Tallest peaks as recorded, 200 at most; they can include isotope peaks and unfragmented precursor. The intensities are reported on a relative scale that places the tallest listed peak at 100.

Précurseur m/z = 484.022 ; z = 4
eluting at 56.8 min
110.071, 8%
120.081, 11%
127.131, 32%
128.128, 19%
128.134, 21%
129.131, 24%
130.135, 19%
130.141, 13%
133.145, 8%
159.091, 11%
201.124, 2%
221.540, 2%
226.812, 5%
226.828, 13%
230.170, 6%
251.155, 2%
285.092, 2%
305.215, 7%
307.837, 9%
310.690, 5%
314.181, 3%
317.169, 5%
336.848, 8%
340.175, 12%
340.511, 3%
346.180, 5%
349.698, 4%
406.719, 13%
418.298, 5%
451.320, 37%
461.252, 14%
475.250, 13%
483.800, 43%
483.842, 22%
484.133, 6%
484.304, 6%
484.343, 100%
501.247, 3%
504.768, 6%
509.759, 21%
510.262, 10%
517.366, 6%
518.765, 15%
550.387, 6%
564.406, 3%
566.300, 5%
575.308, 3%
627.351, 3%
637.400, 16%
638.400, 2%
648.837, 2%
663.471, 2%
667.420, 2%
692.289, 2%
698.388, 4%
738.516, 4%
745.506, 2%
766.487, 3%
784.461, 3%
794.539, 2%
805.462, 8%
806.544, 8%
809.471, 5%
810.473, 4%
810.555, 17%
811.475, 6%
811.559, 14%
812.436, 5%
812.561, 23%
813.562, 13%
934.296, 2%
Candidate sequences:
- (tmtpro)-AGGHANHSLFWK(tmtpro) | 0.99
Calculated mass: 1932.0615 Da
Intensity explained: 47%
Bonds covered: 8 of 11
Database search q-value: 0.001
Observed mass: 1932.059 Da
Explained peaks: imm. H at 110.071, imm. F at 120.081, tag reporter at 127.131, tag reporter at 128.128, tag reporter at 128.134, tag reporter at 129.131, tag reporter at 130.135, tag reporter at 130.141, tag reporter at 133.145, imm. W at 159.091, internal-SL at 201.124, tag ion at 305.215, y2-NH3²⁺ at 310.690, b4²⁺ at 314.181, b7³⁺ at 317.169, b8³⁺ at 346.180, b5²⁺ at 349.698, b6²⁺ at 406.719, y1 at 451.320, b7²⁺ at 475.250, b8-H2O²⁺ at 509.759, b8-H2O²⁺ M+1 at 510.262, b8²⁺ at 518.765, b9-H2O²⁺ at 566.300, b9²⁺ at 575.308, b4 at 627.351, y2 at 637.400, y2 M+1 at 638.400, b10²⁺ at 648.837, b5 at 698.388, y3 at 784.461, b6 at 812.436

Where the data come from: Proteolytic enzyme: trypsin. Analysis was carried out on Orbitrap Fusion Lumos.